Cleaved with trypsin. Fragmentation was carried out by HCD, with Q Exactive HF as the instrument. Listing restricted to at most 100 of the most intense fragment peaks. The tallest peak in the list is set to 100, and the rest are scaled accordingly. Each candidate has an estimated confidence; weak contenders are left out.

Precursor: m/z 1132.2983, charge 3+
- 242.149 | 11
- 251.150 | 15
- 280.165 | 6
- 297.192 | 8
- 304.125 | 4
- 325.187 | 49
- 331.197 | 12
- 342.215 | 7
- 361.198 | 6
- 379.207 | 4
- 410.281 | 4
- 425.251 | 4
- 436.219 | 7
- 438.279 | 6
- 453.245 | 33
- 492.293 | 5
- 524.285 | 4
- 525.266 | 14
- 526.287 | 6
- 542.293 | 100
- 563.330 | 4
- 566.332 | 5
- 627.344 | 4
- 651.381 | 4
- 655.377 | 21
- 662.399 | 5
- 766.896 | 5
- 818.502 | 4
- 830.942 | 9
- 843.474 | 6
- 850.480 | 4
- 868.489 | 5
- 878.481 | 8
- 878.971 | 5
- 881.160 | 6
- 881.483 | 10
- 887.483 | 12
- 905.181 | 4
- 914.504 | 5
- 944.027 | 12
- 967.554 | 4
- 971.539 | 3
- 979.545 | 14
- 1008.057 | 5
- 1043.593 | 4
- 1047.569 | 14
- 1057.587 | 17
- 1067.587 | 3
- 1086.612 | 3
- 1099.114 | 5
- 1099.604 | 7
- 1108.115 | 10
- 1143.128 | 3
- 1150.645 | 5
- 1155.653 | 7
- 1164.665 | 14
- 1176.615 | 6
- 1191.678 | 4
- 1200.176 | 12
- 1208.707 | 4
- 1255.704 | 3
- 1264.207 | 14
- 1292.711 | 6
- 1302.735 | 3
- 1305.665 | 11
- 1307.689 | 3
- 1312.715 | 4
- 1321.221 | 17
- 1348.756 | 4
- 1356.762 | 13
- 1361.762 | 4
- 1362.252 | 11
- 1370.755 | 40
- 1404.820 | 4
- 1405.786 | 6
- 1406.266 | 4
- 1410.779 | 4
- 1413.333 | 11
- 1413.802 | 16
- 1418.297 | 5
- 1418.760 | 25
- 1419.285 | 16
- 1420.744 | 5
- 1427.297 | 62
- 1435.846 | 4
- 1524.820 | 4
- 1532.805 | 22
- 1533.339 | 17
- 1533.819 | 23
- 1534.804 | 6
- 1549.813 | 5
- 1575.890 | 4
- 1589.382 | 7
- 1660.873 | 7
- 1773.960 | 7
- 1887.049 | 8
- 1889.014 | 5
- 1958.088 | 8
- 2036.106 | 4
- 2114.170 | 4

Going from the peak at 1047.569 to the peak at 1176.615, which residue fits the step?
For a gap of 129.046, the match is glutamate (E), with residue mass 129.043.

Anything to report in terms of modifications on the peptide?
No, none.

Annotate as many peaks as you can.
ion	m/z
y3	331.197
y5	542.293
y6	655.377
y9	868.489
y11	1067.587
y31+++	1086.612
b2	251.150
b3	379.207
b4	492.293
b5	563.330
b6	662.399
b7	818.502
b9	1047.569
b9++	524.285
b10	1176.615
b11	1305.665
b13++	766.896
b14	1660.873
b14++	830.942
b15	1773.960
b15++	887.483
b16	1887.049
b16++	944.027
b17	1958.088
b17++	979.545
b18++	1008.057
b19	2114.170
b19++	1057.587
b20++	1108.115
b21++	1164.665
b22++	1200.176
b23++	1264.207
b24++	1292.711
b25++	1321.221
b26++	1370.755
b27++	1427.297
b30++	1589.382
y5-NH3	525.266
b3-H2O	361.198
b15-H2O++	878.481
b15-NH3++	878.971
b20-H2O++	1099.114
b20-NH3++	1099.604
b21-H2O++	1155.653
b23-NH3++	1255.704
b25-NH3++	1312.715
b26-H2O++	1361.762
b26-NH3++	1362.252
b27-H2O++	1418.297
int(LQ)	242.149
int(LPN)	325.187
int(PNIQ)	453.245

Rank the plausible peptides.
HLQLAVRNDEELNKLLAGVTIAQGGVLPNIQA
Match confidence: 0.99